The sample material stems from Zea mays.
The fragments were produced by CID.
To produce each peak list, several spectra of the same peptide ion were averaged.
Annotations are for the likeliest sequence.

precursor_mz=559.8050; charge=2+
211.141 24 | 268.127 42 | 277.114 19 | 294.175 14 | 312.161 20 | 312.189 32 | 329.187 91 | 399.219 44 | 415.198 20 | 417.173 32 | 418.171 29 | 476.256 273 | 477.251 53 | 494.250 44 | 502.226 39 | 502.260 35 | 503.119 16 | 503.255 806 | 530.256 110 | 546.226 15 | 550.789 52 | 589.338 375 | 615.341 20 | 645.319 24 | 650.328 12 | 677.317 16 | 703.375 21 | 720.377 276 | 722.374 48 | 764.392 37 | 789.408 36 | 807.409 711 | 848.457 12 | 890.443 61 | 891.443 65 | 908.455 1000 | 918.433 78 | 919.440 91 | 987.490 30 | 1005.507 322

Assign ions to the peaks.
329.187 y3
476.256 y4
589.338 y5
720.377 y6
807.409 y7
908.455 y8
1005.507 y9
503.255 y9²⁺
211.141 b2
312.189 b3
399.219 b4
530.256 b5
312.161 y3-NH3
890.443 y8-H2O
987.490 y9-H2O
494.250 y9-H2O²⁺
294.175 b3-H2O
502.260 a5
550.789 p-H2O²⁺
417.173 int. PTSM
677.317 int. PTSMLF
477.251 y4 M+1
891.443 y8-H2O M+1

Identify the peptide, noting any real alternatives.
LPTSMLFGPR
Estimated confidence: firm
Other candidates: none in contention

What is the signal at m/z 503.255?
You are looking at y9²⁺ at m/z 503.255, which corresponds to the last 9 residues (PTSMLFGPR), charge 2+.

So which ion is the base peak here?
m/z 908.455 is identified as y8, representing the last 8 residues (TSMLFGPR), charge 1+.

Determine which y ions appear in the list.
y3, y4, y5, y6, y7, y8 and y9.

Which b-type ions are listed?
b2, b3, b4 and b5.